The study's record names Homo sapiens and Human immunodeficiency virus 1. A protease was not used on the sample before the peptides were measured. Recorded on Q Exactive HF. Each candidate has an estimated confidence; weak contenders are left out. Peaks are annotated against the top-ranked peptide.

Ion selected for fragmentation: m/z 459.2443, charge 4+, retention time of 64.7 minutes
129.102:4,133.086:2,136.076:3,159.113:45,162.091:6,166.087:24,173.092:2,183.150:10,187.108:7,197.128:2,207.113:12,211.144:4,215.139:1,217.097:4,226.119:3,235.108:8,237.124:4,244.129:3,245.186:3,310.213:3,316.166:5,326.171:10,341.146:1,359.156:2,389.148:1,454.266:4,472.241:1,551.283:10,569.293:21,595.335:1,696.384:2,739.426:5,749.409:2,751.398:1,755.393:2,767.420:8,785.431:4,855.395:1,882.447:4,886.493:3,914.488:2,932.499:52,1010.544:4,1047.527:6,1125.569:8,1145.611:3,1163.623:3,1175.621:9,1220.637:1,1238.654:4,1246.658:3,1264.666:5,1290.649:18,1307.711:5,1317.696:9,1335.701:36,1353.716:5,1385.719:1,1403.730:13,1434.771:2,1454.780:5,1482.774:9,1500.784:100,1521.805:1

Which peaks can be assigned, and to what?
166.087 (y1); 237.124 (y2); 785.431 (y6); 932.499 (y7); 1047.527 (y8); 1175.621 (y9); 1290.649 (y10); 1403.730 (y11); 1500.784 (y12); 235.108 (b2); 767.420 (y6-H2O); 914.488 (y7-H2O); 1385.719 (y11-H2O); 1482.774 (y12-H2O); 217.097 (b2-H2O); 316.166 (b3-H2O); 207.113 (a2); 159.113 (SV-CO internal); 173.092 (TA internal); 183.150 (PL-CO internal); 187.108 (SV internal); 197.128 (VP internal); 211.144 (PL internal); 244.129 (DK internal); 310.213 (VPL internal); 326.171 (PLD internal); 359.156 (DKD internal); 454.266 (PLDK internal); 472.241 (LDKD internal); 569.293 (PLDKD internal); 595.335 (FRKY internal); 136.076 (imm. Y)

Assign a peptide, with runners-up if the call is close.
#1 FSVPLDKDFRKYTAF	almost certain, 99%

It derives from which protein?
Polyprotein (U3H078, HIV-1 M:C), residues 215 to 229 (not unique: other genes encoding it, 2).

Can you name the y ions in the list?
y1, y2, y6, y7, y8, y9, y10, y11 and y12.